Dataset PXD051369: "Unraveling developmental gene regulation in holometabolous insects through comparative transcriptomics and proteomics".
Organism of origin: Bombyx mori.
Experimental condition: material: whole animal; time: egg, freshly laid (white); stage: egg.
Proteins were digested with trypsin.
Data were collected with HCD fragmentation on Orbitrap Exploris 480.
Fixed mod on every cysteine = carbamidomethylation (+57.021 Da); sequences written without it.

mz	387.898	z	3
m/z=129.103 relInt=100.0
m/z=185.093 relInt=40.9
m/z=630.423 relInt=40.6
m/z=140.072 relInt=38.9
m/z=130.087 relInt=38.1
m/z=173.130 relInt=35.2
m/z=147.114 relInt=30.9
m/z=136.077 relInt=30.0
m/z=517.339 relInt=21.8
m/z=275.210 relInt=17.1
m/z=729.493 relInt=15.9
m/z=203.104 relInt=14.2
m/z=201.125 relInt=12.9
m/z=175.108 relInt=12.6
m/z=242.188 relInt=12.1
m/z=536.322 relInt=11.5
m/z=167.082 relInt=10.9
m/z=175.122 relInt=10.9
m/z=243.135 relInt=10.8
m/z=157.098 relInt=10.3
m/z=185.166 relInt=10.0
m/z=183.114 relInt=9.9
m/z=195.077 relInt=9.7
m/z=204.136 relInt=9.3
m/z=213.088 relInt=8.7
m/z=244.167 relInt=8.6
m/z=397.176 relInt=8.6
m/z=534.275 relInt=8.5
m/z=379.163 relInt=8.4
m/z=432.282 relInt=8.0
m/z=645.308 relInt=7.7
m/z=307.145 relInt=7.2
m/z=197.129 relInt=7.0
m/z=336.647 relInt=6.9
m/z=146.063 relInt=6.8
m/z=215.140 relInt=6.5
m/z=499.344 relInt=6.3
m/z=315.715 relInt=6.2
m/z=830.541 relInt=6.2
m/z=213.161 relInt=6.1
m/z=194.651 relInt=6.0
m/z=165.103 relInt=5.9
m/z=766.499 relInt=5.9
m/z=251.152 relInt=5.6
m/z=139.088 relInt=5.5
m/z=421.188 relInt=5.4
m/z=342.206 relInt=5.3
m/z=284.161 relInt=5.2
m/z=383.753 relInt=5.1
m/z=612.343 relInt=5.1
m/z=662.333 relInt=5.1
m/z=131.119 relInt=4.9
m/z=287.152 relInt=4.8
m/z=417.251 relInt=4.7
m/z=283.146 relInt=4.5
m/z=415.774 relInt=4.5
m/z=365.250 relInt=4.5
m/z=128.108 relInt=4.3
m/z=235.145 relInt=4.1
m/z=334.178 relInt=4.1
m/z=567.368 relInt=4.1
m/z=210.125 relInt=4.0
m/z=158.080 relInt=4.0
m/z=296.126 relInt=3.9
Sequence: ETTTVLELKK (prob. 99%)
Modified residues: none; Elemental formula: C51H92N12O18; Monoisotopic mass: 1160.6653 Da; Bond coverage: 7 of 9; Residues whose order the peaks leave open: E1-T3
Assigned peaks:
m/z=129.103 relInt=100.0 ion=y1-H2O
m/z=185.093 relInt=40.9 ion=none
m/z=630.423 relInt=40.6 ion=y5
m/z=140.072 relInt=38.9 ion=none
m/z=130.087 relInt=38.1 ion=y1-NH3
m/z=173.130 relInt=35.2 ion=none
m/z=147.114 relInt=30.9 ion=y1
m/z=136.077 relInt=30.0 ion=none
m/z=517.339 relInt=21.8 ion=y4
m/z=275.210 relInt=17.1 ion=y2
m/z=729.493 relInt=15.9 ion=y6
m/z=203.104 relInt=14.2 ion=a2
m/z=201.125 relInt=12.9 ion=none
m/z=175.108 relInt=12.6 ion=none
m/z=242.188 relInt=12.1 ion=none
m/z=536.322 relInt=11.5 ion=none
m/z=167.082 relInt=10.9 ion=none
m/z=175.122 relInt=10.9 ion=none
m/z=243.135 relInt=10.8 ion=none
m/z=157.098 relInt=10.3 ion=none
m/z=185.166 relInt=10.0 ion=none
m/z=183.114 relInt=9.9 ion=none
m/z=195.077 relInt=9.7 ion=none
m/z=204.136 relInt=9.3 ion=none
m/z=213.088 relInt=8.7 ion=b2-H2O
m/z=244.167 relInt=8.6 ion=none
m/z=397.176 relInt=8.6 ion=none
m/z=534.275 relInt=8.5 ion=none
m/z=379.163 relInt=8.4 ion=none
m/z=432.282 relInt=8.0 ion=none
m/z=645.308 relInt=7.7 ion=none
m/z=307.145 relInt=7.2 ion=none
m/z=197.129 relInt=7.0 ion=none
m/z=336.647 relInt=6.9 ion=none
m/z=146.063 relInt=6.8 ion=none
m/z=215.140 relInt=6.5 ion=none
m/z=499.344 relInt=6.3 ion=none
m/z=315.715 relInt=6.2 ion=y5^2
m/z=830.541 relInt=6.2 ion=y7
m/z=213.161 relInt=6.1 ion=none
m/z=194.651 relInt=6.0 ion=y3^2
m/z=165.103 relInt=5.9 ion=none
m/z=766.499 relInt=5.9 ion=none
m/z=251.152 relInt=5.6 ion=none
m/z=139.088 relInt=5.5 ion=none
m/z=421.188 relInt=5.4 ion=none
m/z=342.206 relInt=5.3 ion=internal VLE
m/z=284.161 relInt=5.2 ion=none
m/z=383.753 relInt=5.1 ion=none
m/z=612.343 relInt=5.1 ion=none
m/z=662.333 relInt=5.1 ion=none
m/z=131.119 relInt=4.9 ion=none
m/z=287.152 relInt=4.8 ion=none
m/z=417.251 relInt=4.7 ion=none
m/z=283.146 relInt=4.5 ion=none
m/z=415.774 relInt=4.5 ion=y7^2
m/z=365.250 relInt=4.5 ion=y6^2
m/z=128.108 relInt=4.3 ion=none
m/z=235.145 relInt=4.1 ion=none
m/z=334.178 relInt=4.1 ion=none
m/z=567.368 relInt=4.1 ion=none
m/z=210.125 relInt=4.0 ion=none
m/z=158.080 relInt=4.0 ion=none
m/z=296.126 relInt=3.9 ion=none